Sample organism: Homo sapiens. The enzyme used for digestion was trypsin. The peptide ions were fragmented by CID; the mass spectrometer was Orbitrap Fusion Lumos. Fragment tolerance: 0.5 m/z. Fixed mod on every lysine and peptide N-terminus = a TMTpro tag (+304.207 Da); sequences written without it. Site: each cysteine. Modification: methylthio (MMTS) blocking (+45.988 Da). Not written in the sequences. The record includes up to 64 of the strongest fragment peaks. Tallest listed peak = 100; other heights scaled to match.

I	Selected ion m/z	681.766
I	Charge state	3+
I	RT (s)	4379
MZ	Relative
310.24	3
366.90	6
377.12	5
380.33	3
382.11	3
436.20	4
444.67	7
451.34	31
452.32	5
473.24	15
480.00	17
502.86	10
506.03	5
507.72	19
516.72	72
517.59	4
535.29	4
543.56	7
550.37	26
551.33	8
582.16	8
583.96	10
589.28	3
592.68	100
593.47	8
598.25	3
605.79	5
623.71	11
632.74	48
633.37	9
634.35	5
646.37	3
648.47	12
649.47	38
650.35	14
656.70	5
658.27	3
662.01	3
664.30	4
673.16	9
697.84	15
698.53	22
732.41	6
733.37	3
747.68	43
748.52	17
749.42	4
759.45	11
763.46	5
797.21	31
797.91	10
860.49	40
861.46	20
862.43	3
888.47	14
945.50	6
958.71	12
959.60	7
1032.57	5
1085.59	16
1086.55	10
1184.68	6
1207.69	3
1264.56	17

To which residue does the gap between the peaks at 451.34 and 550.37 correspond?
Delta = 99.03; match: valine (V) (residue mass 99.07).

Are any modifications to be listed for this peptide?
Nope.

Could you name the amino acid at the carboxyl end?
K = lysine.

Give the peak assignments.
451.34 → y1
452.32 → y1 13C
480.00 → y6(2+)
550.37 → y2
551.33 → y2 13C
592.68 → y8(2+)
633.37 → b4
634.35 → b4 13C
648.47 → b10(2+)
649.47 → y3
650.35 → y3 13C
697.84 → b11(2+)
732.41 → b5
733.37 → b5 13C
747.68 → b12(2+)
748.52 → y4
749.42 → y4 13C
797.21 → b13(2+)
860.49 → b6
861.46 → b6 13C
958.71 → y6
959.60 → y6 13C
1085.59 → b8
1086.55 → b8 13C

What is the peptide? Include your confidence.
AASVVQPQPLVVVK 0.99

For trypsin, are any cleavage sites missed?
No missed cleavages.

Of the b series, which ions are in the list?
b4, b5, b6, b8, b10, b11, b12 and b13.

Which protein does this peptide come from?
Bromodomain-containing protein 4 (BRD4, O60885), residues 1098 to 1111.

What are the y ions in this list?
y1, y2, y3, y4, y6 and y8.